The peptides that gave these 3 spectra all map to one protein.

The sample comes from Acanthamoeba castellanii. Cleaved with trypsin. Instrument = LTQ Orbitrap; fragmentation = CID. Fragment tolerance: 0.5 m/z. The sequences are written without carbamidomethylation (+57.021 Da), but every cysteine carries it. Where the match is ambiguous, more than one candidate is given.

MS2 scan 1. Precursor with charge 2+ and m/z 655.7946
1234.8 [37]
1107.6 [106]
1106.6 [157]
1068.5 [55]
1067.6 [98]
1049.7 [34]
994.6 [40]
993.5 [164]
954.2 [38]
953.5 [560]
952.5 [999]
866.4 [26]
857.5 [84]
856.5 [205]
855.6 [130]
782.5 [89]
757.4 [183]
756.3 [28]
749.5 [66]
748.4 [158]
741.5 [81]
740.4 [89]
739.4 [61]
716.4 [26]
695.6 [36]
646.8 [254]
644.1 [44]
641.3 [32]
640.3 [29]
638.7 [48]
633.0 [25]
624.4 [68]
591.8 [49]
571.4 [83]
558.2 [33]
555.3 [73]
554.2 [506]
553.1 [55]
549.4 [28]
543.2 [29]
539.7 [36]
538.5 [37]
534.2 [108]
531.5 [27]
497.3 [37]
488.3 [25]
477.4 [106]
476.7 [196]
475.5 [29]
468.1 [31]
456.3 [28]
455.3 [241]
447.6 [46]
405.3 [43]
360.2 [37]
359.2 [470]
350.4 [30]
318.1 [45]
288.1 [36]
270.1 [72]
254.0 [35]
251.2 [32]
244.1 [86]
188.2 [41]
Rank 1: AGDDPDWVHIW
Posterior probability: 99%
Also possible: none in contention
Fragment assignments:
b(3)	244.1
y(2)	318.1
b(4)	359.2
b(4) isotope	360.2
y(3)	455.3
y(7)^2	476.7
y(8)^2	534.2
b(6)-18	553.1
y(4)	554.2
y(4) isotope	555.3
b(6)	571.4
y(9)^2	591.8
p-18^2	646.8
b(7)-18	739.4
y(5)	740.4
b(7)	757.4
y(6)	855.6
b(8)	856.5
b(8) isotope	857.5
y(7)	952.5
y(7) isotope	953.5
b(9)	993.5
b(9) isotope	994.6
y(8)-18	1049.7
y(8)	1067.6
y(8) isotope	1068.5
b(10)	1106.6
b(10) isotope	1107.6

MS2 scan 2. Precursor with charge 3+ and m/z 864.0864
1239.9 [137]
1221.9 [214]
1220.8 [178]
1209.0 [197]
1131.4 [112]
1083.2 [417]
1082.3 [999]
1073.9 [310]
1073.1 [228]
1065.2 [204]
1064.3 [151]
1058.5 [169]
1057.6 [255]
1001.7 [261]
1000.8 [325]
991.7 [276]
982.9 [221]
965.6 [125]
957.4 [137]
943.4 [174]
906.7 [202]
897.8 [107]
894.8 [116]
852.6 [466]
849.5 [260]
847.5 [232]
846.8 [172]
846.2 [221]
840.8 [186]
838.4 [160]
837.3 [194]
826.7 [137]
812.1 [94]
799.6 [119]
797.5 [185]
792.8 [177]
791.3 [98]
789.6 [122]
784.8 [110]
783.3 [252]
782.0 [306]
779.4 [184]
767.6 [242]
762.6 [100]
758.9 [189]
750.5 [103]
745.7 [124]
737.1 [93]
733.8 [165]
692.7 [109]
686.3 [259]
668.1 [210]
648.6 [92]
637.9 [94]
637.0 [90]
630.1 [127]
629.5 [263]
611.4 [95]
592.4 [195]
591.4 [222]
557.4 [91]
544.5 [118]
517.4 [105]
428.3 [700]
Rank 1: IENRPDTTSSGVLYYDSTYPGVR
Posterior probability: 99%
Also possible: none in contention
Fragment assignments:
y(4)	428.3
y(5)	591.4
b(12)^2	629.5
b(13)^2	686.3
y(13)^2 or y(20)^3	745.7
b(14)^2	767.6
y(7)	779.4
b(16)^2	906.7
b(18)^2	1000.8
y(9)	1057.6
y(9) isotope	1058.5
b(19)^2	1082.3
y(10)	1220.8

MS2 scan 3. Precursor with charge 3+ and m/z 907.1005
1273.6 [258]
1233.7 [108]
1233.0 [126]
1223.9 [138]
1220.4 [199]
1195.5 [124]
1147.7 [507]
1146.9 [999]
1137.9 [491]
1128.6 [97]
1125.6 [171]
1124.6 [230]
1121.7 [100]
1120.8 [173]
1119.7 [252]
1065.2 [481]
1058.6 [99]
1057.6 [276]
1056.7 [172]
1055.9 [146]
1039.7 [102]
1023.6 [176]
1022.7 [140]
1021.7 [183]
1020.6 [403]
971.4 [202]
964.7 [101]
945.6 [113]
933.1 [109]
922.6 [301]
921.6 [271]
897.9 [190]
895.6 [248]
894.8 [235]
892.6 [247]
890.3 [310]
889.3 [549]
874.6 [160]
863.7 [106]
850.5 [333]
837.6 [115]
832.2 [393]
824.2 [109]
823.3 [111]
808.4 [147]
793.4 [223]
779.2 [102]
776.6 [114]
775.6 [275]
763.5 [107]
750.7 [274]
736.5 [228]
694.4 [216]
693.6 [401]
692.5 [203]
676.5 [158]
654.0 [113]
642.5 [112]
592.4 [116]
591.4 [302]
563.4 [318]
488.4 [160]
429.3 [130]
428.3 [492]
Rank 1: EIENRPDTTSSGVLYYDSTYPGVR
Posterior probability: 99%
Also possible: none in contention
Fragment assignments:
y(4)	428.3
y(4) isotope	429.3
y(5)	591.4
y(5) isotope	592.4
b(5)	642.5
y(6)	692.5
b(13)^2	693.6
b(14)^2	750.7
b(15)^2	832.2
b(17)^2	971.4
y(9)	1057.6
y(9) isotope	1058.6
b(19)^2	1065.2
b(20)^2	1146.9
b(21)^2	1195.5
b(22)^2	1223.9

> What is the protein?
Secreted protein (ACA1_033720, L8GGX2).

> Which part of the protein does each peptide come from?
EIENRPDTTSSGVLYYDSTYPGVR (45-68), IENRPDTTSSGVLYYDSTYPGVR (46-68), AGDDPDWVHIW (78-88).

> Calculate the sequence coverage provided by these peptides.
Covered residues: 35/217 (16%).